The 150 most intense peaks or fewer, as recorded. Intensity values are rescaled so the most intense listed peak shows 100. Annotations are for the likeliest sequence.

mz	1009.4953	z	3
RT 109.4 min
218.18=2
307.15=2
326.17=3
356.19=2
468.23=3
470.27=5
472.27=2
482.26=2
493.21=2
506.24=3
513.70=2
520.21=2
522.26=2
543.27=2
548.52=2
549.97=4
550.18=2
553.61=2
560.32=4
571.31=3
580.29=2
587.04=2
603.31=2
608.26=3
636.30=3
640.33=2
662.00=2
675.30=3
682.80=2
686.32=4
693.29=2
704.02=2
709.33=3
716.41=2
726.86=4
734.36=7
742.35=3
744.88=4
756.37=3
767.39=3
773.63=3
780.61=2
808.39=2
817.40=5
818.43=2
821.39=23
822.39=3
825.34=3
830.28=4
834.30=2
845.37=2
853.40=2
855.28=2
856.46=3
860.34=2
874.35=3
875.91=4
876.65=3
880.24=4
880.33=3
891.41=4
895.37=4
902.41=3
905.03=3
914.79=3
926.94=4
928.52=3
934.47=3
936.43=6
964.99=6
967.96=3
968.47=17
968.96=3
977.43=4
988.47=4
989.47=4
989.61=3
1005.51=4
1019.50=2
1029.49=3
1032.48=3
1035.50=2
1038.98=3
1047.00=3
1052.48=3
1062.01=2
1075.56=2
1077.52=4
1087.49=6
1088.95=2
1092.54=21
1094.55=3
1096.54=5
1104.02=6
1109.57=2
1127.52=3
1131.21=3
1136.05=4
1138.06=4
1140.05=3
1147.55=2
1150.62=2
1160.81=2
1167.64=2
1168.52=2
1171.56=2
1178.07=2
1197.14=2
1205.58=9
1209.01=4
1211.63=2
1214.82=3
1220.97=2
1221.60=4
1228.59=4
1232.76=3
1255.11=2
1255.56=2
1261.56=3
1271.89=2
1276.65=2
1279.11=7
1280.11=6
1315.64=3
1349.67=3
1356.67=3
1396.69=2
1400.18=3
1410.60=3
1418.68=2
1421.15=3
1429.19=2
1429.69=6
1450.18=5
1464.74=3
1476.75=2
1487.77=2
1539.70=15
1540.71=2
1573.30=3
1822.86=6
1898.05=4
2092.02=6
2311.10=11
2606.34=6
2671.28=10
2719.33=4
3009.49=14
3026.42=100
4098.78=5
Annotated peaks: none made
Rank 1: not identified
Measured neutral mass: 3025.464 Da

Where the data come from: The sample was prepared from Homo sapiens. Sample conditions: material: esophageal biopsy. Protein cleavage by trypsin. The peptides were measured on timsTOF Pro 2.